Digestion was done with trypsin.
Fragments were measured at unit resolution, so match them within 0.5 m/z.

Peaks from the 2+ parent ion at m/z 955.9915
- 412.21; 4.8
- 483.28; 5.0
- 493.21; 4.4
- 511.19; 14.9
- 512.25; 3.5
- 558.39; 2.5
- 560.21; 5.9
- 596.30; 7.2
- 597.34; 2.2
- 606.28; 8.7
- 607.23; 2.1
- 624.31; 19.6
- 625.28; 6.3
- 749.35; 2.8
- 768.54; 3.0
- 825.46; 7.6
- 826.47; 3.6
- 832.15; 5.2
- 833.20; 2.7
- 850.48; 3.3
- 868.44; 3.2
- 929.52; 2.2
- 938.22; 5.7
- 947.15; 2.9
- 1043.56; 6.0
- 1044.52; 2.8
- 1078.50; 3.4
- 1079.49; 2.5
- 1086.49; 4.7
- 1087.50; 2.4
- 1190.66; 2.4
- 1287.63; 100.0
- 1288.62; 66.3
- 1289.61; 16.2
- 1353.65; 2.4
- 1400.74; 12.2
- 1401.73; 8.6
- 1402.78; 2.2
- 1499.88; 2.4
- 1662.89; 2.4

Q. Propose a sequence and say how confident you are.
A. TM[Oxidation]YVIPFSMGPIGGPLSK
Probability: 99%

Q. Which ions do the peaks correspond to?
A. 412.21 [b3], 493.21 [b4-H2O], 511.19 [b4], 512.25 [b4 iso1], 558.39 [y6], 596.30 [a5], 606.28 [b5-H2O], 624.31 [b5], 625.28 [b5 iso1], 768.54 [y8], 825.46 [y9], 826.47 [y9 iso1], 832.15 [y16^2], 850.48 [b7-H2O], 868.44 [b7], 947.15 [precursor-H2O^2], 1043.56 [y11], 1044.52 [y11 iso1], 1086.49 [b9], 1087.50 [b9 iso1], 1190.66 [y12], 1287.63 [y13], 1288.62 [y13 iso1], 1353.65 [b12], 1400.74 [y14], 1401.73 [y14 iso1], 1499.88 [y15], 1662.89 [y16]

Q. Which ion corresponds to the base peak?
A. m/z 1287.63 is identified as y13, representing the last 13 residues (PFSMGPIGGPLSK), charge 1+.

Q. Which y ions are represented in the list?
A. y6, y8, y9, y11, y12, y13, y14, y15 and y16.